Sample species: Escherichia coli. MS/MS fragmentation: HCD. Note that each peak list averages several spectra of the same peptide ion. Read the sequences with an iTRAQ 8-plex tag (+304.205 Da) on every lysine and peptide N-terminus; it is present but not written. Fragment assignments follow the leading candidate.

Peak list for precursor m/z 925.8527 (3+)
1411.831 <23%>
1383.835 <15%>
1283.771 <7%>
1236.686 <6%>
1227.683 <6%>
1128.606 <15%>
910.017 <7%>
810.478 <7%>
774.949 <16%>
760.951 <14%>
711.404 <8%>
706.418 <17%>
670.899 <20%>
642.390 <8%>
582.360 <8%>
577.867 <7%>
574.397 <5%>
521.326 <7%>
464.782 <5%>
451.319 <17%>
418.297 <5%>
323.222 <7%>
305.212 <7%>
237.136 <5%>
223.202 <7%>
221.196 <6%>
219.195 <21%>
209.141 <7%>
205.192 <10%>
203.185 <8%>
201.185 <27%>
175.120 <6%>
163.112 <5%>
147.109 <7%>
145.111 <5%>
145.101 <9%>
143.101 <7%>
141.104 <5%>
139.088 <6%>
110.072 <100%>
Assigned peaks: 451.319 [y1 +K]; 582.360 [y2 +M]; 711.404 [y3 +E]; 810.478 [y4 +V]; 1128.606 [y7 +GNF]; 1227.683 [y8 +V]; 418.297 [b1 +L]; 574.397 [b2 +R]; 464.782 [b6^2]; 521.326 [b7^2 +L]; 577.867 [b8^2 +L]; 1283.771 [b9 +E]; 642.390 [b9^2]; 670.899 [b10^2 +G]; 1411.831 [b11 +A]; 706.418 [b11^2]; 774.949 [b12^2 +H]; 910.017 [b15^2 +VGN]; 1383.835 [a11]; 209.141 [int(HV-28)]; 237.136 [int(HV)]; 110.072 [imm H]; 305.212 [cleaved tag]
Assignment: LRPGAELLEGAHVGNFVEMK - very strong, 99%
Modified residues: only the fixed ones; Chemical formula: C110[13C]14H203N33[15N]2O34S; Monoisotopic mass: 2774.5363 Da; Explained intensity: 68%; Cleavages seen: 15 of 19; Source protein: Bifunctional protein GlmU (glmU, P0ACC7); Organism: Escherichia coli; Order taken from the database: P3-E6, G14-N15